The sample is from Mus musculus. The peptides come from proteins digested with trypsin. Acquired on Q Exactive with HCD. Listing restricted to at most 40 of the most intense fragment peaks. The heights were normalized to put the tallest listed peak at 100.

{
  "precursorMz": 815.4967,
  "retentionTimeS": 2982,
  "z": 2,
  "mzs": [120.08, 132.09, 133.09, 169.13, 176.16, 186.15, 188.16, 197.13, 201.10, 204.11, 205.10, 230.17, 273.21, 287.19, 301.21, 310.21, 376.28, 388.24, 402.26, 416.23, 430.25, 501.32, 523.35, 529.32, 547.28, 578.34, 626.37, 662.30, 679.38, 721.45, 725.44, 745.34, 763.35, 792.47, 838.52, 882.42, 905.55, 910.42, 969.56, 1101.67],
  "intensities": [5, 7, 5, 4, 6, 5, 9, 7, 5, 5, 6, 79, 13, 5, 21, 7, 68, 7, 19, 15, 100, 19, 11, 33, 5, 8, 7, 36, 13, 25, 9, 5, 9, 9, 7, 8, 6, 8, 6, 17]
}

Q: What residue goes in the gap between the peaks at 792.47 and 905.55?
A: With a residue mass of 113.08, leucine or isoleucine (L/I) matches the gap of 113.08.

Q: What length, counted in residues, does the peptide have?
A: 11 residues long.

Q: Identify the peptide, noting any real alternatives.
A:
#1 (tmt)-AEVPVLLTSDK(tmt) (99%)

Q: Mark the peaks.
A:
- 169.13: internal VP-CO
- 197.13: internal VP
- 230.17: whole tag
- 273.21: a1
- 301.21: b1
- 310.21: internal PVL
- 376.28: y1
- 402.26: a2
- 430.25: b2
- 501.32: a3
- 529.32: b3
- 578.34: y3
- 626.37: b4
- 679.38: y4
- 725.44: b5
- 792.47: y5
- 838.52: b6
- 905.55: y6
- 1101.67: y8
Looks chimeric with: (tmt)-GEMDTFPTFK(tmt)/2 at m/z 815.93, with b2 416.23, y2 523.35, b3 547.28, b4 662.30, y4 721.45, b5 763.35, b6 910.42, y6 969.56